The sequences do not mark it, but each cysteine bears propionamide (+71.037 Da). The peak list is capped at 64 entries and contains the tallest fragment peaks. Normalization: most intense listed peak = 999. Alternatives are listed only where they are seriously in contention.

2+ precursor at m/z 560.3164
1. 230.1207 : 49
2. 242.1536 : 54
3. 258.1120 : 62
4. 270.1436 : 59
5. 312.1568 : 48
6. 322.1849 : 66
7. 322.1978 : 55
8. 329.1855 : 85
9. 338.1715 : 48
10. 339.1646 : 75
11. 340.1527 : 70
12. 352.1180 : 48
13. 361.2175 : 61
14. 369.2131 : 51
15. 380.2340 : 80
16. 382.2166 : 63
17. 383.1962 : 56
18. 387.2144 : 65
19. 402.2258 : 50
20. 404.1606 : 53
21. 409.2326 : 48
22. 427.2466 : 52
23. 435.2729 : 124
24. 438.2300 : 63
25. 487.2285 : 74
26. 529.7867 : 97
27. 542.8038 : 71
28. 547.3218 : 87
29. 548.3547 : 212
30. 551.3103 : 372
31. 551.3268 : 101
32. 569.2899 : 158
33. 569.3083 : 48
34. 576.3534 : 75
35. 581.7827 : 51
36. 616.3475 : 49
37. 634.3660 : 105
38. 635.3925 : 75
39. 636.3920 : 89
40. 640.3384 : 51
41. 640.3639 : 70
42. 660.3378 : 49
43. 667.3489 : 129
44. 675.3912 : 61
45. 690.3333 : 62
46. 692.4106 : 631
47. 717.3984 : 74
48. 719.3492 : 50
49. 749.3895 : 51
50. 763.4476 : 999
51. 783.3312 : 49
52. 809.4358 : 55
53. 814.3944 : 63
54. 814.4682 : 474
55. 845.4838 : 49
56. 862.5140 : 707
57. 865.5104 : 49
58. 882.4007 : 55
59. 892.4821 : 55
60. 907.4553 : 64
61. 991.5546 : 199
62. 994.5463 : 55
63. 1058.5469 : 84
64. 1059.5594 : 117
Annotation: b2+ = 258.1120, y2+ = 322.1849, a3+ = 329.1855, b3-H2O+ = 339.1646, b3-NH3+ = 340.1527, y3+ = 435.2729, y4+ = 548.3547, prec-H2O++ = 551.3103, y5+ = 635.3925, b7-H2O+ = 667.3489, y6-NH3+ = 675.3912, y6+ = 692.4106, y7+ = 763.4476, y8-NH3+ = 845.4838, y8+ = 862.5140, y9+ = 991.5546
Peptide call: QEVAGSLIFR - 99%
Monoisotopic mass: 1118.6084 Da
Precursor mass error: +8.8 ppm
Backbone bonds with an ion: 8 of 9
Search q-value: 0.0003
Species: Homo sapiens
Order taken from the database: F9-R10

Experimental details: Sample organism: Homo sapiens. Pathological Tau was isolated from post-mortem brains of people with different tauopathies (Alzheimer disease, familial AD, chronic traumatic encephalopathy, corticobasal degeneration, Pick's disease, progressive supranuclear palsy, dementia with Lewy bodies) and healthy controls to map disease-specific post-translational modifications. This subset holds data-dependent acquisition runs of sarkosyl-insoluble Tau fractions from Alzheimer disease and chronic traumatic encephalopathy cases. The sample: material: cerebral cortex; clinical group: Alzheimer disease; extract: sarkosyl-insoluble fraction. Protease: trypsin. MS/MS acquired on timsTOF Pro.